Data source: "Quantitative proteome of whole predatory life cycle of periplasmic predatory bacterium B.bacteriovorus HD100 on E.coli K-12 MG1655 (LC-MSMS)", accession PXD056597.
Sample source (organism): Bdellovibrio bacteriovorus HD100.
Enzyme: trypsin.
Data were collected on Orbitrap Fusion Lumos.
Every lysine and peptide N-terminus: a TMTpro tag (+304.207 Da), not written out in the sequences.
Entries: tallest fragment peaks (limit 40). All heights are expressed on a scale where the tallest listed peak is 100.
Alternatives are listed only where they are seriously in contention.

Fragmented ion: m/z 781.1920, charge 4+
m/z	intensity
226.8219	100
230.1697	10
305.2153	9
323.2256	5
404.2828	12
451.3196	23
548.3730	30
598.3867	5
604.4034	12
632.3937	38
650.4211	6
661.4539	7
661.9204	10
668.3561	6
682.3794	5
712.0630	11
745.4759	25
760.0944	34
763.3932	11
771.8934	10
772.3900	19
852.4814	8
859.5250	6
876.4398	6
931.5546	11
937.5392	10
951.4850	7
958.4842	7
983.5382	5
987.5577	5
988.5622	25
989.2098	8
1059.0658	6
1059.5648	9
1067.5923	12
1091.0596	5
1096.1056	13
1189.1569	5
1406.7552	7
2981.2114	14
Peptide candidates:
1) VLDIWGPYGLDHEDNKLPK: high
Modified residues: only the fixed ones; Molecular formula: C126[13C]21H228N28[15N]6O39; Calculated monoisotopic mass: 3120.7430 Da; Precursor mass error: -1.3 ppm; Backbone bonds with an ion: 12 of 18; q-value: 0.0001; Source protein: Electron transfer flavoprotein-ubiquinone oxidoreductase (etf-QO, Q6MPB3); Position in protein: 451-469; Neutral mass: 3120.739 Da; Order not fixed by the main ion series: L2-D3, P7-Y8, G9-L10, D11-E13, N15-K16
Ions assigned: 305.2153 is intact tag, 404.2828 is b1, 451.3196 is y1, 548.3730 is y2, 604.4034 is y5^2+, 632.3937 is b3, 661.4539 is y3, 661.9204 is y6^2+, 712.0630 is y13^3+, 745.4759 is b4, 852.4814 is y9^2+, 931.5546 is b5, 937.5392 is y11^2+, 1067.5923 is y13^2+, 1096.1056 is y14^2+